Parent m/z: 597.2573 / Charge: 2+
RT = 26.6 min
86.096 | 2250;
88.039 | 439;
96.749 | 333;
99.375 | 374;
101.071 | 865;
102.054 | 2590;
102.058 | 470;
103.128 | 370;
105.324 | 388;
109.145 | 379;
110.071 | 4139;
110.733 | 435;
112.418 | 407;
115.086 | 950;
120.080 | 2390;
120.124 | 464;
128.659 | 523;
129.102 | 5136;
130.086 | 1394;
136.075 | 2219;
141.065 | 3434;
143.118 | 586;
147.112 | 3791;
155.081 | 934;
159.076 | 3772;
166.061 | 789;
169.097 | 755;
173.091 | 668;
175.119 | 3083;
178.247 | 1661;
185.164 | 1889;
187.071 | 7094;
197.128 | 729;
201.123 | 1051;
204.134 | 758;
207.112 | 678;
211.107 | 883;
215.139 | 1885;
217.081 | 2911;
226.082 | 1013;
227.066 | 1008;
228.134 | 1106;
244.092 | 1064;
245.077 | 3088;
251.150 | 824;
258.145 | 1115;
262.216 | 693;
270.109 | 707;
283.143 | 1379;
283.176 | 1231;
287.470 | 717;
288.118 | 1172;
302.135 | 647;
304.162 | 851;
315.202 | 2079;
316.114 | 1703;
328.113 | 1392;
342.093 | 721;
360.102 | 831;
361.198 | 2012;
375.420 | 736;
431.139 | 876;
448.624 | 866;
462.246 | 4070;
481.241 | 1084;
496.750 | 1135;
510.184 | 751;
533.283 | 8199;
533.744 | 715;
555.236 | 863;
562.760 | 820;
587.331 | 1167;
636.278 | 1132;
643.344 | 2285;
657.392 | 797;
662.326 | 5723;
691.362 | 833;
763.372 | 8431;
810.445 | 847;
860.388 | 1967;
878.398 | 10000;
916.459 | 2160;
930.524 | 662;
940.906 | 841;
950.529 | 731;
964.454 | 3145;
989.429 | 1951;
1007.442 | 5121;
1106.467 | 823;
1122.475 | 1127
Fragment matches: 175.119 -> y1; 361.198 -> y2; 462.246 -> y3; 533.283 -> y4; 662.326 -> y5; 763.372 -> y6; 878.398 -> y7; 1007.442 -> y8; 1122.475 -> y9; 187.071 -> b2; 316.114 -> b3; 431.139 -> b4; 860.388 -> y7-H2O; 989.429 -> y8-H2O; 159.076 -> a2; 288.118 -> a3; 155.081 -> AT-H2O internal; 173.091 -> AT internal; 217.081 -> DT internal; 227.066 -> DE-H2O internal; 245.077 -> DE internal; 302.135 -> TEA internal; 342.093 -> DED-H2O internal; 360.102 -> DED internal; 88.039 -> imm(D); 102.054 -> imm(E)
Top hit: ADEDTEATWR (99%)
Modifications: none; Formula: C49H72N14O21; Precursor mass error: +0.3 ppm; Matched intensity: 50%; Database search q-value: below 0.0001

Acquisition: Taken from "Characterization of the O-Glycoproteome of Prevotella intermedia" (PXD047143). Biological source: Prevotella intermedia ATCC 25611 = DSM 20706. The sample: strain: ATCC 25611. The enzyme used for digestion was trypsin. These spectra were measured on Orbitrap Fusion Lumos.